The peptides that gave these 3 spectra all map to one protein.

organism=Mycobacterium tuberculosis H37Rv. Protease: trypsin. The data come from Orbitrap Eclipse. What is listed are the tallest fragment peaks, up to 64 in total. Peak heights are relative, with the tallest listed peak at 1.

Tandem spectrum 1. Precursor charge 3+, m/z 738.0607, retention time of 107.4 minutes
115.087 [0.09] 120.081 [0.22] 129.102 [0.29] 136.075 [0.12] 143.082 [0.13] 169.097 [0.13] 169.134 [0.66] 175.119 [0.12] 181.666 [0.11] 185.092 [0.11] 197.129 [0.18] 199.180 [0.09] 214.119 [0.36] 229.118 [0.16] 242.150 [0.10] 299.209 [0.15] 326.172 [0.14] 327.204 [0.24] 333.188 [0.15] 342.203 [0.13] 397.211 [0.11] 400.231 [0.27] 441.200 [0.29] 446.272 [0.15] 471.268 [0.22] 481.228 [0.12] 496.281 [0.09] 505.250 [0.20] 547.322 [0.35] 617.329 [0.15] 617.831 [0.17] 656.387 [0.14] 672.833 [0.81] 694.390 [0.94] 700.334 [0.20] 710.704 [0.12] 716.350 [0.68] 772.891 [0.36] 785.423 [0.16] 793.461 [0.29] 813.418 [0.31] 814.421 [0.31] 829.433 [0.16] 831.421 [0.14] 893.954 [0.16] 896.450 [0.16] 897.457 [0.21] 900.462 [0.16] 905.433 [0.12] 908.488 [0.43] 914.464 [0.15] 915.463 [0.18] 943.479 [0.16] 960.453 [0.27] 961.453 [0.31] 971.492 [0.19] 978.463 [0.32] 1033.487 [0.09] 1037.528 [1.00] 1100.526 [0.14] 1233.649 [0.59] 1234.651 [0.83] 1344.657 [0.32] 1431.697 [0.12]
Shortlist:
1) AAALVELLSPFEADEGKAPAGR | secure, 99%
Explained peaks: 115.087 (a2) | 120.081 (imm F) | 143.082 (b2) | 175.119 (y1) | 214.119 (b3) | 299.209 (a4) | 327.204 (b4) | 342.203 (int. LVE) | 400.231 (y4) | 471.268 (y5) | 656.387 (y7) | 672.833 (y13 2+) | 716.350 (y14 2+) | 772.891 (y15 2+) | 785.423 (y8) | 829.433 (y16 2+) | 893.954 (y17 2+) | 900.462 (y9) | 971.492 (y10) | 1100.526 (y11) | 1344.657 (y13) | 1431.697 (y14)

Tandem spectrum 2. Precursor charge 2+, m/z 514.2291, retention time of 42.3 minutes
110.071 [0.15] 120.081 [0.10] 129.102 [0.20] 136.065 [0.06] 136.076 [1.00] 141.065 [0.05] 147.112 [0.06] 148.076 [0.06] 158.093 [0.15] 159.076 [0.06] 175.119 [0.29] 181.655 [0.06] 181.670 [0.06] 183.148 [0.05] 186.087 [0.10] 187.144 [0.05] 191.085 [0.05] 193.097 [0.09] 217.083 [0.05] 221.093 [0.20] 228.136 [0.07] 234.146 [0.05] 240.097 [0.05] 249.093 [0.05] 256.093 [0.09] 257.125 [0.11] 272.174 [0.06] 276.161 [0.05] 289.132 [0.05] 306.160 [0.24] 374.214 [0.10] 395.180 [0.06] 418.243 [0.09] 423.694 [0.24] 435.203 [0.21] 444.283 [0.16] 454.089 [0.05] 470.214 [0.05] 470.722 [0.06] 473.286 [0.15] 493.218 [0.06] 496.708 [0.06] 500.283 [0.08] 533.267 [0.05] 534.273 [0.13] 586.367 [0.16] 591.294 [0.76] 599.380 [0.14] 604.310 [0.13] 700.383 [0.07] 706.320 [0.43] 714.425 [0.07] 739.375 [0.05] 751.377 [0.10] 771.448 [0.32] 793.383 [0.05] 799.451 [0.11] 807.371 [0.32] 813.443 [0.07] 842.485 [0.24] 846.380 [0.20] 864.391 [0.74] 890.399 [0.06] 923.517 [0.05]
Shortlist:
1) YGTDGVEMR | secure, 99%
Explained peaks: 136.076 (imm Y) | 141.065 (int. GT-H2O) | 158.093 (y1-NH3) | 159.076 (int. GT) | 175.119 (y1) | 193.097 (a2) | 217.083 (int. TD) | 221.093 (b2) | 289.132 (y2-NH3) | 306.160 (y2) | 395.180 (y7-H2O 2+) | 423.694 (y8-H2O 2+) | 435.203 (y3) | 534.273 (y4) | 591.294 (y5) | 706.320 (y6) | 807.371 (y7) | 846.380 (y8-H2O) | 864.391 (y8)
Likely interfering peptide: NAAGQIVAAGR/2 at m/z 514.29, with 186.087 (b2) | 257.125 (b3) | 374.214 (y4) | 473.286 (y5) | 586.367 (y6) | 714.425 (y7) | 771.448 (y8) | 842.485 (y9)

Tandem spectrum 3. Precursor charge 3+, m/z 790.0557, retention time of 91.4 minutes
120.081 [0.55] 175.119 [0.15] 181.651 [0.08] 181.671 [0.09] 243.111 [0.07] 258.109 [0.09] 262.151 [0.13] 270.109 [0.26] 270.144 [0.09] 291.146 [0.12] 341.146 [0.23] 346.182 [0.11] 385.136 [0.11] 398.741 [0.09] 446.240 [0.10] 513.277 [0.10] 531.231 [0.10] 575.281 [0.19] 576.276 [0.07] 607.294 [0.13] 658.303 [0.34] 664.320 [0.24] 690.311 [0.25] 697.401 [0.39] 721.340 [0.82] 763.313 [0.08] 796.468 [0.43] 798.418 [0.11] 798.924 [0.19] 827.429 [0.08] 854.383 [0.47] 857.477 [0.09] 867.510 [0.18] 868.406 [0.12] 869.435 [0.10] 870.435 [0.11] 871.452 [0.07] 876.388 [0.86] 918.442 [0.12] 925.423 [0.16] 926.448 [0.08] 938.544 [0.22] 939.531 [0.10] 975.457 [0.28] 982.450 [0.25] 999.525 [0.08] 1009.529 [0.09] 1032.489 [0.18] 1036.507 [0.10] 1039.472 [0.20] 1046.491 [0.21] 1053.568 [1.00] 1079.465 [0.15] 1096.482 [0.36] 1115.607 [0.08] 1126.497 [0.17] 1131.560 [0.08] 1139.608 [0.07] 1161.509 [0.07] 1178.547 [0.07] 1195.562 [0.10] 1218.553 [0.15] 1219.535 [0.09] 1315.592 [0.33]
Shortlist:
1) RLQDLAVAADPGDAVWDEAAER | secure, 99%
Explained peaks: 175.119 (y1) | 258.109 (int. AAD) | 270.109 (int. DPG) | 341.146 (int. ADPG) | 385.136 (int. DPGD) | 398.741 (b7 2+) | 446.240 (y4) | 513.277 (b4) | 575.281 (y5) | 658.303 (y12 2+) | 690.311 (y6) | 697.401 (b6) | 796.468 (b7) | 867.510 (b8) | 876.388 (y7) | 938.544 (b9) | 975.457 (y8) | 1046.491 (y9) | 1053.568 (b10) | 1161.509 (y10) | 1218.553 (y11) | 1315.592 (y12)

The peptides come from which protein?
Acyl-coenzyme A thioesterase THEM4 (Rv0356c, O06307).

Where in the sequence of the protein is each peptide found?
RLQDLAVAADPGDAVWDEAAER (42-63), AAALVELLSPFEADEGKAPAGR (64-85), YGTDGVEMR (105-113).

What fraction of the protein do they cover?
25% of the protein: 53 of 214 residues.